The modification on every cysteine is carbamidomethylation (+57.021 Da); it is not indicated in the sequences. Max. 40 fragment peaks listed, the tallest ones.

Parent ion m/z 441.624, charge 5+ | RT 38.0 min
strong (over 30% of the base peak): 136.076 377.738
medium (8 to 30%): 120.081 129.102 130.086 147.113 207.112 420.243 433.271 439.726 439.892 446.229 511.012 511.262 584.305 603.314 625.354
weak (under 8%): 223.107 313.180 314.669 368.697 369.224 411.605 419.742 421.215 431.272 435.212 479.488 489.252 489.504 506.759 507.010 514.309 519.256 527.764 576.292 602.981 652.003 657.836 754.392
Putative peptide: YSFQRHAFLYHEGHQRK - 0.99
Modifications: none
Theoretical neutral mass: 2203.0824 Da
Share of listed intensity explained: 54%
Protein match: Protein tramtrack, alpha isoform isoform X2 (LOC113492769, A0A7E5VD82)
Order not shown by the fragments: Y1-S2, Q4-A7, G13-H14, Q15-R16
Fragment assignments:
  120.081 immonium F
  129.102 y1-H2O
  130.086 y1-NH3
  136.076 immonium Y
  147.113 y1
  223.107 a2
  313.180 y5++
  368.697 y6-H2O++
  431.272 y3
  446.229 y7++
  519.256 b8++
  527.764 y8++
  584.305 y9++
  602.981 y14+++
  603.314 y14+++ 13C
  625.354 y5
  652.003 y15+++
  657.836 y10++
  754.392 y6

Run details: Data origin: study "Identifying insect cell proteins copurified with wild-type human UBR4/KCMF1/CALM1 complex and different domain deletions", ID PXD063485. organism=Trichoplusia ni. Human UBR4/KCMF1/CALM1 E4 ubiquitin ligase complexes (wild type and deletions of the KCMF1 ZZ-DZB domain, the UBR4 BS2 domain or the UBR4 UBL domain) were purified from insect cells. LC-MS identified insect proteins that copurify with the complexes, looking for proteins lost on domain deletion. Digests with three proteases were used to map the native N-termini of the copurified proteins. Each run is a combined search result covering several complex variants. Recorded for this sample: strain: High Five cells; material: purified recombinant human UBR4/KCMF1/CALM1 complex with copurified insect proteins; extract: HisTrap affinity and size-exclusion purification. Digest: trypsin. Instrument and fragmentation method: Orbitrap Exploris 480, HCD.